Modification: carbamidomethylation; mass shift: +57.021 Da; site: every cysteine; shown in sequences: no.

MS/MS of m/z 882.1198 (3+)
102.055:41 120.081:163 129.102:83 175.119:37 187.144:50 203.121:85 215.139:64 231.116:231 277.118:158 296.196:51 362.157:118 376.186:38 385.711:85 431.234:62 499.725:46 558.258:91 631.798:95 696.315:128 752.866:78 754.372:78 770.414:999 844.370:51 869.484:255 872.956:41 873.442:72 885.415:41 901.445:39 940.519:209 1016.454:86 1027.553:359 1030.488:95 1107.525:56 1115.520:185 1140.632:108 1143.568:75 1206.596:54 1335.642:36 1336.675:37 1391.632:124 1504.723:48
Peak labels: immonium E 102.055, immonium F 120.081, y1+ 175.119, a2+ 203.121, b2+ 231.116, internal FE 277.118, b3+ 362.157, internal VFE 376.186, y7++ 385.711, y4+ 431.234, y7+ 770.414, b8+ 844.370, y8+ 869.484, y9+ 940.519, b10+ 1016.454, y10+ 1027.553, b11+ 1115.520, y11+ 1140.632, b13+ 1391.632, b14+ 1504.723
Assignment: MVMPGDNVTAVFELISAVPLEAGQR
Certainty: 99%
PTMs: none | Calculated mass: 2643.3400 Da | Mass error: -0.9 ppm | Bond coverage: 13 of 24 | Measured neutral mass: 2643.338 Da | Order not shown by the fragments: M1-V2, P4-V8, T9-A10, F12-E13, P19-E21, A22-Q24

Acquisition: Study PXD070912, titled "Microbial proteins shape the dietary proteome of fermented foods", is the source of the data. The sample: material: tempeh; extract: SDS lysate, S-Trap tryptic peptides. Protease for the digest: trypsin. Run on Orbitrap Exploris 480, fragmented with HCD.